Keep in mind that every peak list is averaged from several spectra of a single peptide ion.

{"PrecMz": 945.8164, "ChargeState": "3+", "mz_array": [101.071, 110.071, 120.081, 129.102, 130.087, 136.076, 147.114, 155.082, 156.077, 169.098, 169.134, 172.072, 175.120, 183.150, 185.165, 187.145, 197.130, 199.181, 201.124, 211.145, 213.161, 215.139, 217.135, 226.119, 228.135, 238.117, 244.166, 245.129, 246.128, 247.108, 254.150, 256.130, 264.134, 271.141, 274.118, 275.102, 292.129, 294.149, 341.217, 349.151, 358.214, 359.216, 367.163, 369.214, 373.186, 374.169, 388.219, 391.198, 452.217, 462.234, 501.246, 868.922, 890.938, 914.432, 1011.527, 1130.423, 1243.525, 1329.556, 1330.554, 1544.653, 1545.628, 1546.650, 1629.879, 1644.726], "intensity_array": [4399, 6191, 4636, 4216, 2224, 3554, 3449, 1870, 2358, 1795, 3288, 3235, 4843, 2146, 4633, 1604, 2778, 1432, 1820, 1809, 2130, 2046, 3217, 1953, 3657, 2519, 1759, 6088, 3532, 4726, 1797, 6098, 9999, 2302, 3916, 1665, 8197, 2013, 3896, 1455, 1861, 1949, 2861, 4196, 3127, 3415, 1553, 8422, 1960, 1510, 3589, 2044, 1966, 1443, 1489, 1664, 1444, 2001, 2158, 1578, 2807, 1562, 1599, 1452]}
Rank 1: QYVQPGTIVGVGTGSTAAHFIDALGTM[Oxidation]K
Reliability: tentative, 60%
Fragment ions: 101.07: a1+, 110.07: H immonium, 120.08: F immonium, 129.10: y1-H2O+, 130.09: y1-NH3+, 136.08: Y immonium, 147.11: y1+, 238.12: internal-PGT-H2O, 256.13: internal-PGT, 264.13: a2+, 274.12: b2-H2O+, 275.10: b2-NH3+, 292.13: b2+, 294.15: y2+, 369.21: internal-PGTI, 373.19: b3-H2O+, 374.17: b3-NH3+, 388.22: y4-CH4SO+, 391.20: b3+, 452.22: y4+, 501.25: b4-H2O+, 1011.53: y9+

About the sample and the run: The sample analysed here came from Escherichia coli. The data were collected using HCD fragmentation.